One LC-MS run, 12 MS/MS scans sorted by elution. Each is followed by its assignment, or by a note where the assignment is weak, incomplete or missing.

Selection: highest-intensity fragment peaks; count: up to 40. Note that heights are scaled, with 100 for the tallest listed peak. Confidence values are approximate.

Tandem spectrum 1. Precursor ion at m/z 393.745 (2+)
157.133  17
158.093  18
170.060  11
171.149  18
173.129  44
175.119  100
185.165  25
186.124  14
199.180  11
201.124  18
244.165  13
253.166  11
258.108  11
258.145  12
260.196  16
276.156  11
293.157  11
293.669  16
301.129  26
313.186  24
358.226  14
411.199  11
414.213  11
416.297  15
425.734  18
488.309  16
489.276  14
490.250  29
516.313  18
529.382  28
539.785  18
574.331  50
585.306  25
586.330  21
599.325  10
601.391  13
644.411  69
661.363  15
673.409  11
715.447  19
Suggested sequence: AADLLKR
Chance of being right: 0.40
Runners-up: AADLIKR, 0.40
Fragment assignments, assuming the first: 175.119 y1 | 644.411 y5 | 529.382 y4 | 715.447 y6 | 158.093 y1-NH3 | 416.297 y3 | 358.226 y6^2 | 258.108 b3

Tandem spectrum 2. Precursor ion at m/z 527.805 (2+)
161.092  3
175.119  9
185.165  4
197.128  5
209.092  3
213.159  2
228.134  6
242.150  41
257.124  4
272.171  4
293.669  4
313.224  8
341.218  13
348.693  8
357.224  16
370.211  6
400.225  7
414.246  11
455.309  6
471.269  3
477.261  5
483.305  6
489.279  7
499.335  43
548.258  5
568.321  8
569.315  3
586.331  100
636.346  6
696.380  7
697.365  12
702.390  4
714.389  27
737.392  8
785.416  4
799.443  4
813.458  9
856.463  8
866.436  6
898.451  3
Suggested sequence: LQQVPSLNR
Chance of being right: 0.85
Runners-up: none close
Modified residues: none
Order not shown by the fragments: L1-Q2, S6-N8
Fragment assignments: 586.331 y5 | 242.150 b2 | 175.119 y1 | 813.458 y7 | 568.321 y5-H2O | 489.279 y4 | 228.134 internal QV | 370.211 b3 | 197.128 internal VP | 257.124 internal QQ | 293.669 y5^2 | 471.269 y4-H2O

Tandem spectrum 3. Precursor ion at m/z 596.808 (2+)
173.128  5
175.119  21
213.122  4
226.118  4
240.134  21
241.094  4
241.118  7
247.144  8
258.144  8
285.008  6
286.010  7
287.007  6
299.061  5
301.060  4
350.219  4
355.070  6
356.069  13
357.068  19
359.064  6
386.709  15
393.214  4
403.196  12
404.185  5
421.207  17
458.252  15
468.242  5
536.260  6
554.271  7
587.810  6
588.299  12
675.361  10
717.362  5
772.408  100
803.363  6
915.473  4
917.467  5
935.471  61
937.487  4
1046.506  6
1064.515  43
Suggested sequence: not identified

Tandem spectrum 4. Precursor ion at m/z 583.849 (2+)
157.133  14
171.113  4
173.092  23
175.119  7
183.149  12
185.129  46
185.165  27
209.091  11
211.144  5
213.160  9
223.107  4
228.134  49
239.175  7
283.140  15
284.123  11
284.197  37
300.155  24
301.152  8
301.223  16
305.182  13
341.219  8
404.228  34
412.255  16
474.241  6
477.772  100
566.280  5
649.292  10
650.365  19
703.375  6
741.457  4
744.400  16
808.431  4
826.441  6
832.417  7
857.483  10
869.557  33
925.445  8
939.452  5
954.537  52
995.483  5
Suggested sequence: LVPIARPDTGK
Chance of being right: 0.65
Runners-up: none close
Fragment assignments: 477.772 y9^2 | 954.537 y9 | 185.165 a2 | 650.365 internal PIARPD | 744.400 y7 | 305.182 y3 | 857.483 y8 | 213.160 b2

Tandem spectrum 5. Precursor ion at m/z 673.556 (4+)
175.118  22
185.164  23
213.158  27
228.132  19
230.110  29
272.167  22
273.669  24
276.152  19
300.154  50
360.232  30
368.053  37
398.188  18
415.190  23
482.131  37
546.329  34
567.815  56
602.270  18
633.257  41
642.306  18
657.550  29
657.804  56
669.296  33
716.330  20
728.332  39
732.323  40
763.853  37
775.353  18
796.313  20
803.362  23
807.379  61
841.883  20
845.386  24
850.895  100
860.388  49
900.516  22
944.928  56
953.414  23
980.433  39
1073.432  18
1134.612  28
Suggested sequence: no confident match

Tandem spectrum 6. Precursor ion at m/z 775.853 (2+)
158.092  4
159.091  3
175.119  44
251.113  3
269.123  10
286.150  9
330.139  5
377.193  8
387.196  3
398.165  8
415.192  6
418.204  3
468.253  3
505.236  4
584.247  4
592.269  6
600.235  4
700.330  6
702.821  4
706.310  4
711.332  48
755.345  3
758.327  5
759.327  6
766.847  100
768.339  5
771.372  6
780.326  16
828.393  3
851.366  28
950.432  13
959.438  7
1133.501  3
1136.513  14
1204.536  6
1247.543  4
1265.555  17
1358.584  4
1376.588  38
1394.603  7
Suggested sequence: ERDSDRM[+15.9949]VQNER
Chance of being right: 0.70
Runners-up: none close
Fragment assignments: 766.847 precursor-H2O^2 | 711.332 y11^2 | 175.119 y1 | 1376.588 b11 | 1265.555 y10 | 269.123 b2-NH3 | 286.150 b2 | 1358.584 b11-H2O | 158.092 y1-NH3 | 702.821 y11-NH3^2 | 1247.543 b10 | 418.204 y3 | 1133.501 b9

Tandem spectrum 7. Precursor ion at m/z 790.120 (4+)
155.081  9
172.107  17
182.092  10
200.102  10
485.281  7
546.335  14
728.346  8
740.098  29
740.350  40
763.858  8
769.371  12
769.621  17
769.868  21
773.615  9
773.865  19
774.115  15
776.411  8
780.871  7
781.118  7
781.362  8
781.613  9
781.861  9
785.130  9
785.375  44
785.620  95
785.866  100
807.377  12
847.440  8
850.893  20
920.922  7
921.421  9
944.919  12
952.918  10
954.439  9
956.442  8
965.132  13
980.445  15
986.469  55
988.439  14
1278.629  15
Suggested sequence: no peptide assigned

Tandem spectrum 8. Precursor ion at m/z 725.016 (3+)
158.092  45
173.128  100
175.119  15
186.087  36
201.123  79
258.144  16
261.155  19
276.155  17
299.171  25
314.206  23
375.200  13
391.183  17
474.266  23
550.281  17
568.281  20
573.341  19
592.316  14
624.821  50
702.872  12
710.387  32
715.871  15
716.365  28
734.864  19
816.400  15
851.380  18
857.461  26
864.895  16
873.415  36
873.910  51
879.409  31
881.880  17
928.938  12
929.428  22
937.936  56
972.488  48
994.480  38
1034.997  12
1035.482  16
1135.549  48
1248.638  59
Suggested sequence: NALENYAYNMRNTVKDEK
Chance of being right: 0.90
Runners-up: none close
Modified residues: none
Order not shown by the fragments: N1-A2, A7-K15, E17-K18
Fragment assignments: 937.936 y15^2 | 873.910 y14^2 isotope | 158.092 a2 | 994.480 y16^2 | 186.087 b2 | 873.415 y14^2 | 299.171 b3 | 929.428 y15-NH3^2 | 734.864 y12^2 | 391.183 y3 | 276.155 y2 | 258.144 y2-H2O | 864.895 y14-NH3^2 | 816.400 y13^2 | 928.938 y15-H2O^2
Probable second peptide in the scan: TVLYDFHVVNGGK/2 at m/z 724.88, with 201.123 b2 | 261.155 y3 | 314.206 b3 | 375.200 y4 | 474.266 y5 | 857.461 y8 | 972.488 y9 | 1135.549 y10 | 1248.638 y11

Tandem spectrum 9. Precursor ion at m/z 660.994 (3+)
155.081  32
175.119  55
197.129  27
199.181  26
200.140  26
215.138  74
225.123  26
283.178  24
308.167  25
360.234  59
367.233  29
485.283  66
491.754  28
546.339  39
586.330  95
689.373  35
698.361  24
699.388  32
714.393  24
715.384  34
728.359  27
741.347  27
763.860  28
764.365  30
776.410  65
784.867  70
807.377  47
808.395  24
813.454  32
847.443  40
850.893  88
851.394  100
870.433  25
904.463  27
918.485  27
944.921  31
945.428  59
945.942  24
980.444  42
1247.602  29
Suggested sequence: ELGISSFDDLEEEKELK
Chance of being right: 0.85
Runners-up: none close
Modified residues: none
Order not shown by the fragments: E1-I4, S6-F7, D8-L10, E11-K17
Fragment assignments: 215.138 a2 | 784.867 y13^2 | 1247.602 y10 | 741.347 y12^2 | 904.463 y7 | 225.123 b2-H2O

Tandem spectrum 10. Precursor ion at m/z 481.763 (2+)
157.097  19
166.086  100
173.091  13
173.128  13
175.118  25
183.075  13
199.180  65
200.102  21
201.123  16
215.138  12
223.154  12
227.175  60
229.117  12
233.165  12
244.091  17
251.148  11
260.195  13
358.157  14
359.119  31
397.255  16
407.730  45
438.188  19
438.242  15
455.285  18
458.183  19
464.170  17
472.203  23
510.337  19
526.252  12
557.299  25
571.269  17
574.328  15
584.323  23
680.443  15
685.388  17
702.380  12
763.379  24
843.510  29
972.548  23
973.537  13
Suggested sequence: no reliable match

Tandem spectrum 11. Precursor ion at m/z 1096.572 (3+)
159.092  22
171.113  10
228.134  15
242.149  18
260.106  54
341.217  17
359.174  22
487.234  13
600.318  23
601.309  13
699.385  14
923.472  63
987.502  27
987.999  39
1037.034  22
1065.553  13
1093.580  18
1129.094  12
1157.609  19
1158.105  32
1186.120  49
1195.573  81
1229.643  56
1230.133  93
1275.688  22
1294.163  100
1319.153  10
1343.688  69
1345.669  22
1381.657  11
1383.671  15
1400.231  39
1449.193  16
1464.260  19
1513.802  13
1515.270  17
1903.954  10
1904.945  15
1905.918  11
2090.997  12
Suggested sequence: unidentified

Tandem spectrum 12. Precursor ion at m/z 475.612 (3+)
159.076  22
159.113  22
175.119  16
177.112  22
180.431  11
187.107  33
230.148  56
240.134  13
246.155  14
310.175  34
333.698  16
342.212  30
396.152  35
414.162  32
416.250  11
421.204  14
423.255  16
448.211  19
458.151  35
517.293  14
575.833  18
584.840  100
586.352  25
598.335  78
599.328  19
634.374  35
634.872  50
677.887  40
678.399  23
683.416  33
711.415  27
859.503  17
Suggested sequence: unknown

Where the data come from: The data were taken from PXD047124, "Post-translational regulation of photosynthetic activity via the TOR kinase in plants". Species sampled: Nicotiana benthamiana. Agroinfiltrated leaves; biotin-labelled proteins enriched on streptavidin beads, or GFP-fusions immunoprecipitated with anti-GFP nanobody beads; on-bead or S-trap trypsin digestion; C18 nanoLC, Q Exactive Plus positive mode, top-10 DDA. Experimental condition: material: leaf; treatment: vehicle (DMSO). Enzyme: trypsin. These are HCD spectra.